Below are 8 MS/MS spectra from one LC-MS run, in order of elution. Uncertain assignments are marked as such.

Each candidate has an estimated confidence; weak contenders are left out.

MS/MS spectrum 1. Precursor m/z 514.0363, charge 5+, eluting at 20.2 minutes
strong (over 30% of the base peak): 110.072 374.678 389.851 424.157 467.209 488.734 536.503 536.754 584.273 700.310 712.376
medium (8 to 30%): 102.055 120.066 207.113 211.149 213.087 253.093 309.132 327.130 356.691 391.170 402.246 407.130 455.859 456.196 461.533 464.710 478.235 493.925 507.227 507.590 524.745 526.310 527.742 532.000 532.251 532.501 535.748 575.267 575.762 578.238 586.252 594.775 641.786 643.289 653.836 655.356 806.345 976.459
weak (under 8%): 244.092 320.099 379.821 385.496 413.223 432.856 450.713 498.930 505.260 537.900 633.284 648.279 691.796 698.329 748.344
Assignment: NGHDPGRGHQDLDPDNEGELRHT
Posterior probability: 99%
Share of listed intensity explained: 64%
Ion assignments: y1 (120.066), y3 (413.223), y3²⁺ (207.113), y4 (526.310), y5 (655.356), y6 (712.376), y6²⁺ (356.691), y8²⁺ (478.235), y9²⁺ (535.748), y10²⁺ (584.273), y10³⁺ (389.851), y11²⁺ (641.786), y12²⁺ (698.329), b3 (309.132), b4 (424.157), b6 (578.238), b9²⁺ (464.710), b11²⁺ (586.252), b11³⁺ (391.170), b13²⁺ (700.310), b13³⁺ (467.209), b15²⁺ (806.345), b15³⁺ (537.900), y1-H2O (102.055), y10-H2O²⁺ (575.267), y10-NH3²⁺ (575.762), b4-NH3 (407.130), b9-NH3²⁺ (456.196), b13-NH3²⁺ (691.796), int(DP) (213.087), int(QD) (244.092), int(HD) (253.093), int(PDN) (327.130), int(PGRGH) (505.260), Imm-H (110.072)

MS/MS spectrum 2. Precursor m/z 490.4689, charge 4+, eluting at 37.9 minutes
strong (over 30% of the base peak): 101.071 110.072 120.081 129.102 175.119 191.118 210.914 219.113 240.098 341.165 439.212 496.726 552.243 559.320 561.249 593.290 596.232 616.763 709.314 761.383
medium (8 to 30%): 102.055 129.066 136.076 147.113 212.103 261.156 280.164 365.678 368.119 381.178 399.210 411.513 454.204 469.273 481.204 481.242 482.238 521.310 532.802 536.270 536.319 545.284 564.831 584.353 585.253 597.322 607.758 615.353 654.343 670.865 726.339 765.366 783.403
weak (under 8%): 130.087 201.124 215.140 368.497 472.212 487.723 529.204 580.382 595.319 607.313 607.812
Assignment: DLHDDLQEDFHGHSHR isolated at M+1
Posterior probability: 90%
Share of listed intensity explained: 44%
Ion assignments: y1 (175.119), y3 (399.210), y4 (536.270), y5 (593.290), y6²⁺ (365.678), y7²⁺ (439.212), y8²⁺ (496.726), y9²⁺ (561.249), b4 (481.204), b5 (596.232), b6 (709.314), y8-H2O²⁺ (487.723), y9-H2O²⁺ (552.243), y10-NH3²⁺ (616.763), a2 (201.124), int(HDD) (368.119), int(EDFH) (529.204), Imm-Q (101.071), Imm-E (102.055), Imm-H (110.072), Imm-F (120.081)

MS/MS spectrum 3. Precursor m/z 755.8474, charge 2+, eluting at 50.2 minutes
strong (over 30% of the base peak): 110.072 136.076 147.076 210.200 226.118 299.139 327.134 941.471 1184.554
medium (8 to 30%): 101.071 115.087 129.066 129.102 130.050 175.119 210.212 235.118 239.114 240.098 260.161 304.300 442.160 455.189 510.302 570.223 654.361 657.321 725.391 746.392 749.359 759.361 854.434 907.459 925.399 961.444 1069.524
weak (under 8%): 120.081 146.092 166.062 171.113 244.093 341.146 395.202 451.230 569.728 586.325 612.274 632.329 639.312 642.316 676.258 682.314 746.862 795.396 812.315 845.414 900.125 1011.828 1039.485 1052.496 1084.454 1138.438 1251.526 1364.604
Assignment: YYN(+0.98)QSEAGSHIIQ
Posterior probability: 99%
Share of listed intensity explained: 53%
Ion assignments: y1 (147.076), y2 (260.161), y4 (510.302), y6 (654.361), y7 (725.391), y8 (854.434), y9 (941.471), y10 (1069.524), y11 (1184.554), b2 (327.134), b3 (442.160), b4 (570.223), b10 (1138.438), b10²⁺ (569.728), b11 (1251.526), b12 (1364.604), y1-H2O (129.066), y1-NH3 (130.050), y10-NH3 (1052.496), a2 (299.139), int(N(+0.98)Q) (244.093), int(GSHI) (395.202), Imm-Q (101.071), Imm-H (110.072), Imm-Y (136.076)

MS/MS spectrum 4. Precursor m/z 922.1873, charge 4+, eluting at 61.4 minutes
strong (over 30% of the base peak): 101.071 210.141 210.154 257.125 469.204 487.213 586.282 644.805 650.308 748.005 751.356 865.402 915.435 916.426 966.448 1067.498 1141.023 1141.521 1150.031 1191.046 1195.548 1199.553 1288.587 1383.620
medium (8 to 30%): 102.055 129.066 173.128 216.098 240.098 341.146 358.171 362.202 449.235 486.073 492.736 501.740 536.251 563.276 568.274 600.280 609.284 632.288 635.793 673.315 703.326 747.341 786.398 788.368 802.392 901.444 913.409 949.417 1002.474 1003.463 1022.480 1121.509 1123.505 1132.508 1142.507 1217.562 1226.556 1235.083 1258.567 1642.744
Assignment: (+43.01)-TGNRVGSQDVSLESSQAVGKMQSTQTTNTSNSTNK
Posterior probability: 55%
Other candidates: TGNRVGSQDVSLESSQAVGK(+43.01)MQSTQTTNTSNSTNK (confidence 35%)
The fragments leave the site open.
Ion assignments for the first candidate: y3 (362.202), y4 (449.235), y5 (563.276), y6 (650.308), y7 (751.356), y8 (865.402), y9 (966.448), y10 (1067.498), y11 (1195.548), y13 (1383.620), y15 (1642.744), b7²⁺ (358.171), y6-H2O (632.288), y9-NH3 (949.417), y14-H2O²⁺ (747.341), y22-H2O²⁺ (1141.521), Imm-Q (101.071), Imm-E (102.055)

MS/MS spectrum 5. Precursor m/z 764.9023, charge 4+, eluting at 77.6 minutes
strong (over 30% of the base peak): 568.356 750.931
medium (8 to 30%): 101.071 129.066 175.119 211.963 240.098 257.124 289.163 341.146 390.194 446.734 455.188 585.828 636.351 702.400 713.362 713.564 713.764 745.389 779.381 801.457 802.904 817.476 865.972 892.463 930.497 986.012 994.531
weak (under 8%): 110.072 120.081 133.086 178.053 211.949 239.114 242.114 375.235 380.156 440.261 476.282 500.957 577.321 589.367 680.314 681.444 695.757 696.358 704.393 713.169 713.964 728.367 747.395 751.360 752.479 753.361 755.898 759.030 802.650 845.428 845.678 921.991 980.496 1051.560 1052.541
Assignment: WEREVKQLQEETPPGGPLTEALPPARK
Posterior probability: 90%
Share of listed intensity explained: 42%
Ion assignments: y5 (568.356), y6 (681.444), y7 (752.479), y14²⁺ (702.400), y15²⁺ (750.931), y15³⁺ (500.957), y16²⁺ (801.457), y17²⁺ (865.972), y18²⁺ (930.497), y19²⁺ (994.531), b11²⁺ (728.367), y18-NH3²⁺ (921.991), y19-NH3²⁺ (986.012), b8-H2O (1051.560), b8-NH3 (1052.541), Imm-Q (101.071)

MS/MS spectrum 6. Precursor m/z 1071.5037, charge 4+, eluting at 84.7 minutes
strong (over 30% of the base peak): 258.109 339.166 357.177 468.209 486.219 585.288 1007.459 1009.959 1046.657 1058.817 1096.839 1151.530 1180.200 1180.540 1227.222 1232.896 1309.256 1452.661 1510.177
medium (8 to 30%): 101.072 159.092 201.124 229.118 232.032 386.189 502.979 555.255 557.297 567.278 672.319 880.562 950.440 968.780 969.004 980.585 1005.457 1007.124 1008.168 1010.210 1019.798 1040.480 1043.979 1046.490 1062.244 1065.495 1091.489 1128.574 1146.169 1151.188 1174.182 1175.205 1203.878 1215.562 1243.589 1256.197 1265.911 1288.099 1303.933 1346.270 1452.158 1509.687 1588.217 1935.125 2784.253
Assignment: EVQEVSASYN(+0.98)GVDGC(+57.02)LSSTLEHQVASHHQSSNKNKKVEV
Posterior probability: 35%
Other candidates: EVQEVSASYNGVDGC(+57.02)LSSTLEHQVASHHQSSNKNKKVEV isolated at M+1 (confidence 10%); EVQEVSASYNGVDGC(+57.02)LSSTLEHQVASHHQSSNKN(+0.98)KKVEV (confidence 5%)
Ion assignments for the first candidate: b2 (229.118), b3 (357.177), b4 (486.219), b5 (585.288), b6 (672.319), b3-H2O (339.166), b4-H2O (468.209), b5-H2O (567.278), a2 (201.124), a5 (557.297), Imm-Q (101.072)

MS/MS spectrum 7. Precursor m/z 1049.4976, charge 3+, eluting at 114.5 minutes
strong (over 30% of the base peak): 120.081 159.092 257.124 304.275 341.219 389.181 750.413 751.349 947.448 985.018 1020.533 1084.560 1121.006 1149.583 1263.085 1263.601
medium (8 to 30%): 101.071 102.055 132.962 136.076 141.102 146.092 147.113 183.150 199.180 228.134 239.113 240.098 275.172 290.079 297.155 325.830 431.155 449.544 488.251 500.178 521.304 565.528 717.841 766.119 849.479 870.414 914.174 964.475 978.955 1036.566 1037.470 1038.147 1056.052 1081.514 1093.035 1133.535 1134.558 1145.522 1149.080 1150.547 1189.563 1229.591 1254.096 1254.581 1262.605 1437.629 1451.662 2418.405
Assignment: (+42.01)-LC(+57.02)LSSSC(+57.02)EGAAGTPRPAGEPAWVTQFVQK
Posterior probability: 90%
Share of listed intensity explained: 42%
Ion assignments: y1 (147.113), y2 (275.172), y4 (521.304), y6 (750.413), y7 (849.479), y18²⁺ (985.018), y19²⁺ (1020.533), y20²⁺ (1056.052), y21²⁺ (1084.560), y22²⁺ (1149.080), y24-H2O²⁺ (1263.601), int(GAAG) (257.124), Imm-Q (101.071), Imm-E (102.055), Imm-F (120.081), Imm-W (159.092), y22²⁺ iso1 (1149.583)

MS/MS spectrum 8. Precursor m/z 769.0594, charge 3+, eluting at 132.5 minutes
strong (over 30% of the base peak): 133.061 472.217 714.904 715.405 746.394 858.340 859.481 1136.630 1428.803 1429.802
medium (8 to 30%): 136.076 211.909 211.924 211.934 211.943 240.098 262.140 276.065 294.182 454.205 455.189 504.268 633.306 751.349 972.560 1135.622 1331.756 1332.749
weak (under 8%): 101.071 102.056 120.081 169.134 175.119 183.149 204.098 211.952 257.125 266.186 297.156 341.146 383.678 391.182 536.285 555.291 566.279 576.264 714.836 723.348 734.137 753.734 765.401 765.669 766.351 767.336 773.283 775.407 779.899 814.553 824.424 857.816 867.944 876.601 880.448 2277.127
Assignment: (+42.01)-SESKDC(+57.02)KPPVYLLLELEDK
Posterior probability: 98%
Share of listed intensity explained: 55%
Ion assignments: y2 (262.140), y3 (391.182), y4 (504.268), y5 (633.306), y6 (746.394), y7 (859.481), y8 (972.560), y9 (1135.622), y11 (1331.756), y12 (1428.803), y12²⁺ (714.904), a1 (102.056), int(PPV) (294.182), Imm-Y (136.076), y12²⁺ iso1 (715.405), y9 iso1 (1136.630), y11 iso1 (1332.749), y12 iso1 (1429.802)

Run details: Species: Homo sapiens. Recorded for this sample: strain: U2OS; material: cells; method: Q Exactive HF. MS/MS fragmentation: HCD.